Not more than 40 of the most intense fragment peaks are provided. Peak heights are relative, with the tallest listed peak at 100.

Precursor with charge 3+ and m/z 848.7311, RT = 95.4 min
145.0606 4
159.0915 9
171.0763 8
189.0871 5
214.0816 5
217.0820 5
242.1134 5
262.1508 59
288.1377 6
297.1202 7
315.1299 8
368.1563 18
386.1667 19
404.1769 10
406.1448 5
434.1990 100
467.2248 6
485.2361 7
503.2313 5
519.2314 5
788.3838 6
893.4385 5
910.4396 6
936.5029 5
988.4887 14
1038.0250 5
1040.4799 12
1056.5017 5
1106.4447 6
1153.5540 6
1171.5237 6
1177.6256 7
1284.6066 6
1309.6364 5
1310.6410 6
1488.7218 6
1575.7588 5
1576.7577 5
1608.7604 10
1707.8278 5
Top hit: SGSTAVGVMISPTHIYFINC(diox)GDSR
Conf.: speculative
Measured neutral mass: 2543.171 Da
Peak identities: b(2) at 145.0606, int(ST-18) at 171.0763, int(ST) at 189.0871, b(3)-18 at 214.0816, y(2) at 262.1508, int(GVM) at 288.1377, b(4)-18 at 315.1299, b(5)-18 at 386.1667, b(5) at 404.1769, y(4) at 434.1990, b(6)-18 at 485.2361

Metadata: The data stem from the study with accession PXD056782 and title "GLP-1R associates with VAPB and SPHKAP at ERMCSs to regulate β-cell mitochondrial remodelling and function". The material is from Rattus norvegicus. Sample conditions: material: beta cell line (insulinoma cells); extract: anti-FLAG co-immunoprecipitate, on-bead tryptic digest. For digestion, trypsin was used. How were the spectra acquired? On Q Exactive, using HCD.